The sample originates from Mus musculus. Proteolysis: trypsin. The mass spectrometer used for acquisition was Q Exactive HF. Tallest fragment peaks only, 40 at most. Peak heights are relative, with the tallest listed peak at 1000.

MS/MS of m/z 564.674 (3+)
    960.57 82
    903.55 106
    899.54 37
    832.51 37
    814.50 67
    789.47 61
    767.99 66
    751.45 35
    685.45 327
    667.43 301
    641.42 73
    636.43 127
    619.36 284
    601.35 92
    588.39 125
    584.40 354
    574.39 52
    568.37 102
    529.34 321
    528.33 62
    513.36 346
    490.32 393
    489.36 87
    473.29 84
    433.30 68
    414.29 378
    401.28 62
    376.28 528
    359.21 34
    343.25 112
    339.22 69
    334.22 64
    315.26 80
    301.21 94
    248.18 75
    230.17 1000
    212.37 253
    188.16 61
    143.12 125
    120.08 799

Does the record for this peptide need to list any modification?
Yes. On the peptide: a TMT 6/10/11-plex tag on the N-terminus and a TMT 6/10/11-plex tag on K12.

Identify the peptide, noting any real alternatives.
(tmt)-LAVATFAGIENK(tmt)
Match probability: 0.99
Alternatives: none found

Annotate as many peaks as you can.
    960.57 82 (b8)
    903.55 106 (b7)
    899.54 37 (unassigned)
    832.51 37 (b6)
    814.50 67 (b6-18)
    789.47 61 (y5)
    767.99 66 (unassigned)
    751.45 35 (unassigned)
    685.45 327 (b5)
    667.43 301 (b5-18)
    641.42 73 (unassigned)
    636.43 127 (unassigned)
    619.36 284 (y3)
    601.35 92 (y3-18)
    588.39 125 (unassigned)
    584.40 354 (b4)
    574.39 52 (unassigned)
    568.37 102 (unassigned)
    529.34 321 (unassigned)
    528.33 62 (unassigned)
    513.36 346 (b3)
    490.32 393 (y2)
    489.36 87 (unassigned)
    473.29 84 (y2-17)
    433.30 68 (unassigned)
    414.29 378 (b2)
    401.28 62 (unassigned)
    376.28 528 (y1)
    359.21 34 (unassigned)
    343.25 112 (b1)
    339.22 69 (unassigned)
    334.22 64 (unassigned)
    315.26 80 (a1)
    301.21 94 (unassigned)
    248.18 75 (unassigned)
    230.17 1000 (cleaved tag)
    212.37 253 (unassigned)
    188.16 61 (unassigned)
    143.12 125 (unassigned)
    120.08 799 (imm. F)

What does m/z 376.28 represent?
m/z 376.28: y1, the last residue (K), charge 1+.

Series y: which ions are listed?
y1, y2, y3 and y5.

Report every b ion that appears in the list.
b1, b2, b3, b4, b5, b6, b7 and b8.

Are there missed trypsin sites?
Zero missed sites.